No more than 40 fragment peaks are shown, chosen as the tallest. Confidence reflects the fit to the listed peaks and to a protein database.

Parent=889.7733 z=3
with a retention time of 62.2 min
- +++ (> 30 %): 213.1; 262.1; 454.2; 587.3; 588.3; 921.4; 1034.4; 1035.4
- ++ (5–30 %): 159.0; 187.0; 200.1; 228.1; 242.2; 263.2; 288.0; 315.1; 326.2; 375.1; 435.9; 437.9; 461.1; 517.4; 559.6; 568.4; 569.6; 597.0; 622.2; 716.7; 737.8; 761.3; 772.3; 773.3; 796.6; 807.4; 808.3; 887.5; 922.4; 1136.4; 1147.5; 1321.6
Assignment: LNIGHSNANITGEQALFDGQPDLKD
How sure: confident
Close rivals: none
Modifications: none
Molecular formula: C114H179N33O41
Monoisotopic mass: 2666.2936 Da
Error: +1.7 ppm
Cleavages seen: 14 of 24
Measured neutral mass: 2666.298 Da
Cleavage: one end was not made by the enzyme
Residues the ladder does not order: L1-N2, I3-S6, N7-A8, I10-T11, Q14-A15, G19-Q20, P21-D22, K24-D25
Annotation:
200.1  a2
228.1  b2
262.1  y2
375.1  y3
461.1  b9++
568.4  b11++
587.3  y5
588.3  y5 isotope
597.0  b12++
622.2  b6
761.3  b15++
772.3  y7
807.4  b8
887.5  y8
921.4  b9
922.4  b9 isotope
1034.4  y9
1035.4  y9 isotope
1147.5  y10
1321.6  b13

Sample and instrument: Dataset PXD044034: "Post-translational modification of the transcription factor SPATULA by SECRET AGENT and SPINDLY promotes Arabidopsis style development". The origin of the sample is Arabidopsis thaliana. The sample: material: inflorescence. Proteins were cut into peptides with trypsin. The instrument was Orbitrap Fusion, and the fragmentation method was HCD. Fragment m/z values are accurate only to about 0.5.